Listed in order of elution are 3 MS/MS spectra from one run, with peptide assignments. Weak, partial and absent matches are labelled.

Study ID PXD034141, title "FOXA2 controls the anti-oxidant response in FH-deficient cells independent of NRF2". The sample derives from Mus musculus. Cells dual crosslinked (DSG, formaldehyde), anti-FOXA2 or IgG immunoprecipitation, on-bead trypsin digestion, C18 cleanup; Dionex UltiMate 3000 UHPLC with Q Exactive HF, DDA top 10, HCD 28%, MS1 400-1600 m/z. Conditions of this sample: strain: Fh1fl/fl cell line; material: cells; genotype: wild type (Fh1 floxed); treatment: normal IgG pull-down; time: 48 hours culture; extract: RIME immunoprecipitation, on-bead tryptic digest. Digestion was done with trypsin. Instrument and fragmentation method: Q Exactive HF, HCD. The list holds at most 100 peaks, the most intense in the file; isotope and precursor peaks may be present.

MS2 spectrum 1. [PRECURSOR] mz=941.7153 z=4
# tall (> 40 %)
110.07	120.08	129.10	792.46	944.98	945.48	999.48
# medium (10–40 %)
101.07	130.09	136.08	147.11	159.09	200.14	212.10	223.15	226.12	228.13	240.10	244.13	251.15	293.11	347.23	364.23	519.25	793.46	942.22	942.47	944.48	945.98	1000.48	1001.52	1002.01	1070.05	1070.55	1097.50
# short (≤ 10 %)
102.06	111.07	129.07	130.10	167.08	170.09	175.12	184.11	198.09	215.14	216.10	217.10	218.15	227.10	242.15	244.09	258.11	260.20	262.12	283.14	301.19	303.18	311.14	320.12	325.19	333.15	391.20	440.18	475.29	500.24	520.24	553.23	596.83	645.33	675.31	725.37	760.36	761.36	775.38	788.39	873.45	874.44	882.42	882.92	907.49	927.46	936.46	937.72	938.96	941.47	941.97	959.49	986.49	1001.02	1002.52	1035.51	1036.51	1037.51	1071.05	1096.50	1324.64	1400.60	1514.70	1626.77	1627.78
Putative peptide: FNKEQQN(+0.98)AFYEILHLPNLNEEQRN(+0.98)GFIQSLK, medium; else FNKEQQ(+0.98)NAFYEILHLPNLNEEQRN(+0.98)GFIQSLK, very low
Protein match: Immunoglobulin G-binding protein A (spa, P38507); Organism: Staphylococcus aureus
Marked peaks (top candidate): 101.07 Imm-Q, 102.06 Imm-E, 110.07 Imm-H, 111.07 Imm-H M+1, 120.08 Imm-F, 129.10 y1-H2O, 130.09 y1-NH3, 130.10 y1-H2O M+1, 136.08 Imm-Y, 147.11 y1, 260.20 y2, 262.12 b2, 320.12 internal-N(+0.98)GF, 325.19 internal-LPN, 347.23 y3, 364.23 internal-ILH, 440.18 internal-FYE, 475.29 y4, 500.24 internal-NKEQ, 519.25 b4, 725.37 y12++, 775.38 b6, 792.46 y7, 793.46 y7 M+1, 882.42 b14++, 882.92 b14++ M+1, 907.49 y8, 938.96 b15++, 944.48 y16++, 1001.02 y17++, 1001.52 y17++ M+1, 1002.01 y17++ M+2, 1002.52 y17++ M+3, 1035.51 b17-H2O++, 1400.60 b11, 1626.77 b13, 1627.78 b13 M+1

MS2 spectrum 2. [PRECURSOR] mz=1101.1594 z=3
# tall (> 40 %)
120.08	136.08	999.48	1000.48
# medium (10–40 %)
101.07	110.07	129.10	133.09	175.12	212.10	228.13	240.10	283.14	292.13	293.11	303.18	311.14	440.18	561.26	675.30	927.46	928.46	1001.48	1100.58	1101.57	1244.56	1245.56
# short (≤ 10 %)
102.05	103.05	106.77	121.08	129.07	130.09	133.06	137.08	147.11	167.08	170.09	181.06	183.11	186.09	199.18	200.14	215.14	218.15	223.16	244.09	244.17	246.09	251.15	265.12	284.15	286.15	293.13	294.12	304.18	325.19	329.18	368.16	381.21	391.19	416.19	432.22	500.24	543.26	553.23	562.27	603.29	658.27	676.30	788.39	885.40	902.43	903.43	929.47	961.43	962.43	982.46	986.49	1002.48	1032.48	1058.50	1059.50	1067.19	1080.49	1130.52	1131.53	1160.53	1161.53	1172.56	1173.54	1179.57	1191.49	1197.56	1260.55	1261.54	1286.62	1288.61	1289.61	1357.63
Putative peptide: ADNN(+0.98)FN(+0.98)KEQQNAFYEILNM(+15.99)PNLNEEQR, very low; else ADN(+0.98)NFN(+0.98)KEQQNAFYEILNM(+15.99)PNLNEEQR, very low; else ADN(+0.98)N(+0.98)FNKEQQNAFYEILNM(+15.99)PNLNEEQR, very low; else ADNN(+0.98)FNKEQQ(+0.98)NAFYEILNM(+15.99)PNLNEEQR, very low
Marked peaks (top candidate): 101.07 Imm-Q, 102.05 Imm-E, 120.08 Imm-F, 121.08 Imm-F M+1, 136.08 Imm-Y, 137.08 Imm-Y M+1, 175.12 y1, 286.15 y2-NH3, 303.18 y2, 304.18 y2 M+1, 325.19 internal-PNL, 391.19 internal-FN(+0.98)K, 432.22 y3, 440.18 internal-FYE, 500.24 y8++, 543.26 y4-H2O, 561.26 y4, 562.27 y4 M+1, 658.27 y5-NH3, 675.30 y5, 788.39 y6, 885.40 y7-NH3, 902.43 y7, 982.46 y8-NH3, 999.48 y8, 1000.48 y8 M+1, 1001.48 y8 M+2, 1002.48 y8 M+3, 1191.49 b10, 1260.55 y10, 1261.54 y10 M+1

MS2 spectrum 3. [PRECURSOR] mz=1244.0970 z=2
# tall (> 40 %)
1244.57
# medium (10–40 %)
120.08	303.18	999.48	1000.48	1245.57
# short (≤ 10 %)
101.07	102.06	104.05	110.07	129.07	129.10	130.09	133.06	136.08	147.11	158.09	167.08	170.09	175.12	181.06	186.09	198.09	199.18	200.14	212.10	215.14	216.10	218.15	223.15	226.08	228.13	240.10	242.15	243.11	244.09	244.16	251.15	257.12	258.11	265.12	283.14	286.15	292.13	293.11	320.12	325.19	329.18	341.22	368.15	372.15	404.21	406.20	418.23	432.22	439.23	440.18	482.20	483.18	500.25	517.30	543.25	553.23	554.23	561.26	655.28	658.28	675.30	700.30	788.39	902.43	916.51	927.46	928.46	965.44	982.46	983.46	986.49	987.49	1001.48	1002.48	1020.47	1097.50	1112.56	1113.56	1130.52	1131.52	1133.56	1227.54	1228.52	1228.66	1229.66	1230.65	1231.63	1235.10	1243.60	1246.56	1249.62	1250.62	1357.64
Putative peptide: EQQN(+0.98)AFYEILHLPNLNEEQR selected as M+1, fairly high
Matched intensity: 37%; Protein match: Immunoglobulin G-binding protein A (spa, P38507); Organism: Staphylococcus aureus; Order not fixed by the main ion series: E1-Q2, Q3-L10
Marked peaks: 101.07 Imm-Q, 102.06 a1, 110.07 Imm-H, 120.08 Imm-F, 136.08 Imm-Y, 158.09 y1-NH3, 175.12 y1, 200.14 internal-NL-CO, 212.10 internal-PN, 216.10 internal-QN(+0.98)-CO, 223.15 internal-LH-CO, 228.13 internal-NL, 240.10 b2-H2O, 244.09 internal-QN(+0.98), 251.15 internal-LH, 257.12 internal-QQ, 258.11 b2, 265.12 internal-YE-CO, 286.15 y2-NH3, 293.11 internal-YE, 303.18 y2, 325.19 internal-LPN, 368.15 b3-H2O, 372.15 internal-QQN(+0.98), 406.20 internal-YEI, 432.22 y3, 439.23 internal-PNLN, 440.18 internal-FYE, 483.18 b4-H2O, 543.25 y4-H2O, 561.26 y4, 658.28 y5-NH3, 675.30 y5, 788.39 y6, 902.43 y7, 982.46 y8-NH3, 983.46 y8-NH3 M+1, 999.48 y8, 1000.48 y8 M+1, 1001.48 y8 M+2, 1002.48 y8 M+3, 1112.56 y9, 1113.56 y9 M+1, 1243.60 precursor++, 1249.62 y10, 1250.62 y10 M+1